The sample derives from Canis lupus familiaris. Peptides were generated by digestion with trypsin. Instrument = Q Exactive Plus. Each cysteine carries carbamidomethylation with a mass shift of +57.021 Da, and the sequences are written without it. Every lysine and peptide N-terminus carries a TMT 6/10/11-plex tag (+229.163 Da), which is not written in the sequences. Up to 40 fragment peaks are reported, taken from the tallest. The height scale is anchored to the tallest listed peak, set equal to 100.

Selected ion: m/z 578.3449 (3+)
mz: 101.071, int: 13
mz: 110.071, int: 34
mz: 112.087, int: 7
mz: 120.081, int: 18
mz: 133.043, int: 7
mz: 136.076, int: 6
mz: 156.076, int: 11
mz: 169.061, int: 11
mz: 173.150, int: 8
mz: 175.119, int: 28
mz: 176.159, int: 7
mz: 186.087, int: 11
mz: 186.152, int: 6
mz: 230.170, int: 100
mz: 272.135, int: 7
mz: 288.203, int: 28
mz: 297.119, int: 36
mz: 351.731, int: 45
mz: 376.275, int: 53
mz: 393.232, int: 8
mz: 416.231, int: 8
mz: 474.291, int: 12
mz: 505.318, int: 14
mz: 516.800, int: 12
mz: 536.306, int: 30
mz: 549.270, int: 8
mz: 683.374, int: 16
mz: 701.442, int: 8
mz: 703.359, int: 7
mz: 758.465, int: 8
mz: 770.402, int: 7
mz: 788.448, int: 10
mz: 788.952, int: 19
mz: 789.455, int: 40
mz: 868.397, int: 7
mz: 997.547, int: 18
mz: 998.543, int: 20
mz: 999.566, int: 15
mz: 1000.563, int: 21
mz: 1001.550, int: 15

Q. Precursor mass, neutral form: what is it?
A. 1732.013 Da, the result of (m/z minus 1.00728) times 3.

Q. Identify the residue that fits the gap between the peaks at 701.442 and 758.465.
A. That is a gap of 57.023, so it matches glycine (G) (residue mass 57.021).

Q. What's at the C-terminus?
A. That is lysine (K).

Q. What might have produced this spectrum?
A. KDLCGPVEK [high]

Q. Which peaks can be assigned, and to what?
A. {"133.043": "imm C(cam)", "230.170": "intact tag", "351.731": "b2++", "376.275": "y1", "505.318": "y2", "516.800": "b5++", "701.442": "y4", "758.465": "y5"}

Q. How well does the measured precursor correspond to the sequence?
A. Taking 578.3460 as the calculated m/z, the error equals -1.9 ppm.